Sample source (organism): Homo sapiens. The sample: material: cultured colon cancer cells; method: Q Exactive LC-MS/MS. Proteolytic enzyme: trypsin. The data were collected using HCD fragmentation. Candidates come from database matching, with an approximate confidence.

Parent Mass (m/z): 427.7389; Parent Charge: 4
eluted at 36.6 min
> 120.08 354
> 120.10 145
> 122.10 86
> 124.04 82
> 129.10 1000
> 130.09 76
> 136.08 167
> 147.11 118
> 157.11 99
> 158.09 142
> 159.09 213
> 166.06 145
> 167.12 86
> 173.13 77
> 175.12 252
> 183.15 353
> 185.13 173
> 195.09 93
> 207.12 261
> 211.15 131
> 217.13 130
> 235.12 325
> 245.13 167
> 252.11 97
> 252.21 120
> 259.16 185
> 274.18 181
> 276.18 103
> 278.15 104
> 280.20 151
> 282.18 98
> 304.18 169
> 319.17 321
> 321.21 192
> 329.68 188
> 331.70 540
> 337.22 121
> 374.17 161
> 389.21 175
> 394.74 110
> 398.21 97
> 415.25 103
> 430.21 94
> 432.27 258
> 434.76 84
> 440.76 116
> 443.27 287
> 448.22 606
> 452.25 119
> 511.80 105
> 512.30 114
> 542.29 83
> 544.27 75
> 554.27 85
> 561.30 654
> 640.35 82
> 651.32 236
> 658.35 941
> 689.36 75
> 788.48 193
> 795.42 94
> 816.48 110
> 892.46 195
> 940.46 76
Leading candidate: RFKPSSLPHPLEGSR (99%)
PTMs: none; Formula: C76H122N24O21; Precursor neutral mass: 1706.926 Da; Residues the ladder does not order: R1-F2, P4-L7, G13-S14
Fragment annotation: 120.08 = immonium F | 157.11 = y1-H2O+ | 158.09 = y1-NH3+ | 175.12 = y1+ | 183.15 = int. LP-CO | 207.12 = int. PH-CO | 211.15 = int. LP | 235.12 = int. PH | 245.13 = y2-NH3+ | 276.18 = a2+ | 304.18 = b2+ | 319.17 = y3+ | 329.68 = y6++ | 398.21 = y7++ | 415.25 = b3-NH3+ | 430.21 = y4-H2O+ | 432.27 = b3+ | 448.22 = y4+ | 512.30 = b4-NH3+ | 544.27 = y5-NH3+ | 561.30 = y5+ | 640.35 = y6-H2O+ | 658.35 = y6+ | 788.48 = a7+ | 795.42 = y7+ | 816.48 = b7+ | 892.46 = y8+